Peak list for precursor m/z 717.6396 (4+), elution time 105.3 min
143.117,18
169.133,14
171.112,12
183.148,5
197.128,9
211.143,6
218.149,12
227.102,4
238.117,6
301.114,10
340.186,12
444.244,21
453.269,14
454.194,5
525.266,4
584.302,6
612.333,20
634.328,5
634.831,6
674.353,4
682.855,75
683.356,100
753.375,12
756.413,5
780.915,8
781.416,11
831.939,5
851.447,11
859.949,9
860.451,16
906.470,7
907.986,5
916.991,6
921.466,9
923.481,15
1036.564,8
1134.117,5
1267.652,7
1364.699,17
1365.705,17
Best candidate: GLANDLPLELIGTPVPPSKDVEPAPEAK
Confidence: probable
Other contenders: none
PTMs: none
Intensity explained: 88%
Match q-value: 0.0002
Observed mass: 2866.529 Da
Residues whose order the peaks leave open: G1-L2, A3-L6, P7-E9, G12-T13, P14-V15, P17-E22, P23-A24, P25-E26, A27-K28
Ion assignments: y13²⁺ isotope 683.356, y13²⁺ 682.855, y4 444.244, y6 612.333, a2 143.117, y13 isotope 1365.705, y13 1364.699, y17²⁺ isotope 860.451, b9 923.481, internal LPLE 453.269, internal PV-CO 169.133, b2 171.112, internal PLE 340.186, y2 218.149, y15²⁺ isotope 781.416, internal AND 301.114, internal PV 197.128, y17²⁺ 859.949, y15²⁺ 780.915, b10 1036.564, y12 1267.652, y12²⁺ isotope 634.831, internal LP 211.143, b6 584.302, internal LP-CO 183.148, y22-NH3²⁺ 1134.117, y18-NH3²⁺ 907.986, b5-NH3 454.194, y12²⁺ 634.328, internal EP 227.102, internal PPSKD 525.266

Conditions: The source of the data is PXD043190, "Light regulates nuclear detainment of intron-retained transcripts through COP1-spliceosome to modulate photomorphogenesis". Species of origin: Arabidopsis thaliana. Recorded for this sample: genotype: DCS3 overexpression (HA tag); treatment: immunoprecipitation bait DCS3 (HA tag). Proteins were proteolysed with trypsin. These are HCD spectra acquired on Orbitrap Fusion.